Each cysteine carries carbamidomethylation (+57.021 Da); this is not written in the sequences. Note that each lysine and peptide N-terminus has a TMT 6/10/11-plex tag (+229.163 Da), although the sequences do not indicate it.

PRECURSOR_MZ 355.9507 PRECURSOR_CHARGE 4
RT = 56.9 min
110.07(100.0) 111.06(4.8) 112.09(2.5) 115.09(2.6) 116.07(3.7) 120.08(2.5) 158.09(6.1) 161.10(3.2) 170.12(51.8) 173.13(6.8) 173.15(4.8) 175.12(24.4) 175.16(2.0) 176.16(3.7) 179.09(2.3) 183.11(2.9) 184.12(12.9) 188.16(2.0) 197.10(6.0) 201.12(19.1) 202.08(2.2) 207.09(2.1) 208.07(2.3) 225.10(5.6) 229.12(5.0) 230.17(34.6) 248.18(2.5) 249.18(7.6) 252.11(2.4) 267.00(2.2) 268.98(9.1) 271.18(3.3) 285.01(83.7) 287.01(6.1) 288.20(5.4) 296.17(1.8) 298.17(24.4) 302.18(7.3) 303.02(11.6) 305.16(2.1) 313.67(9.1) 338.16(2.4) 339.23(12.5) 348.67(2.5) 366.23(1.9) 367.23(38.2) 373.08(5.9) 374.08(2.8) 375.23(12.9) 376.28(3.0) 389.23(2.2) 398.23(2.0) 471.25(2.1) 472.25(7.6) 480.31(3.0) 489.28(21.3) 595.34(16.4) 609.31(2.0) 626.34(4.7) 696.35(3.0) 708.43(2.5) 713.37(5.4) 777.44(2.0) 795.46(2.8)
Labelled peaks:
- y1 +R, 175.12
- y2 +L, 288.20
- y3 +S, 375.23
- y4 +N, 489.28
- y5 +H, 626.34
- y5++, 313.67
- y6 +S, 713.37
- b1 +H, 367.23
- b1++, 184.12
- b2 +L, 480.31
- b3 +D, 595.34
- b3++, 298.17
- b4 +L, 708.43
- b5 +S, 795.46
- b5++, 398.23
- y1-NH3, 158.09
- y2-NH3, 271.18
- y4-NH3, 472.25
- y5-NH3, 609.31
- y5-NH3++, 305.16
- y6-NH3, 696.35
- y6-NH3++, 348.67
- b5-H2O, 777.44
- b5-H2O++, 389.23
- a1, 339.23
- LS-CO internal, 173.13
- LS-H2O internal, 183.11
- SH-CO internal, 197.10
- LS internal, 201.12
- NS internal, 202.08
- SH-H2O internal, 207.09
- SH internal, 225.10
- LD internal, 229.12
- HN internal, 252.11
- immonium H, 110.07
- immonium R-NH3, 112.09
- intact tag, 230.17
Putative peptide: HLDLSHNSLR
Conf.: firm
Close rivals: none
Formula: C58[13C]4H102N19[15N]O18
Precursor error: -3.4 ppm
Share of listed intensity explained: 64%
Backbone bonds with an ion: 9 of 9
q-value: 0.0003

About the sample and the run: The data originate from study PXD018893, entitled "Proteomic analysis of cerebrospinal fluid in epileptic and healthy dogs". Taxon: Canis lupus familiaris. Cerebrospinal fluid proteomes of healthy dogs, dogs with idiopathic epilepsy with or without antiepileptic medication, and dogs with seizures due to structural brain abnormalities were compared. Individual samples were TMT-labelled and multiplexed with a pooled internal standard. The sample: material: cerebrospinal fluid. Proteins were digested with trypsin. Instrument: Q Exactive Plus.